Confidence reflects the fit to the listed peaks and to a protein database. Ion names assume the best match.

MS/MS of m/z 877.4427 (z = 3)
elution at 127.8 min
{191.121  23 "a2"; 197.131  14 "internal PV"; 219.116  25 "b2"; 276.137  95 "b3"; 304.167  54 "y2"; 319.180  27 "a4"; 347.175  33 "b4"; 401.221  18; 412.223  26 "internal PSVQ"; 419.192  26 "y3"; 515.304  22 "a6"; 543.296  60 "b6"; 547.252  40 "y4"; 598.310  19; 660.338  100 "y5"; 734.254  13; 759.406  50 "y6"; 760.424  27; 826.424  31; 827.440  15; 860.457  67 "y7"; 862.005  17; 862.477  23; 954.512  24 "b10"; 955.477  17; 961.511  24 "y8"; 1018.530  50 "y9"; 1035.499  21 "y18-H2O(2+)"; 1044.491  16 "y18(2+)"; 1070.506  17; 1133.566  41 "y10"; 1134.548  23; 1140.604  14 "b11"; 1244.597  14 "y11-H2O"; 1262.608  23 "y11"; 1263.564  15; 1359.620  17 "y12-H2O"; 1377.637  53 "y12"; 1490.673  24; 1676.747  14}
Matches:
1) AFGAPVPSVQWLDEDGTTVLQDER (0.99)
Modified residues: none
Theoretical neutral mass: 2629.2660 Da
Intensity explained: 78%
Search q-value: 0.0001
Protein: Neural cell adhesion molecule L1 (L1CAM, P32004)
Taxon: Homo sapiens
Precursor neutral mass: 2629.306 Da
Residues whose order the peaks leave open: A1-F2, P5-V6, P7-Q10, E23-R24

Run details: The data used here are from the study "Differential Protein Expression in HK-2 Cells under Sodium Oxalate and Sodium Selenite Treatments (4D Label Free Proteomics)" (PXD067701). The sample derives from Homo sapiens. Recorded for this sample: strain: HK-2; material: cells; treatment: sodium oxalate. Digestion was done with trypsin. MS/MS on Q Exactive, fragmentation by HCD.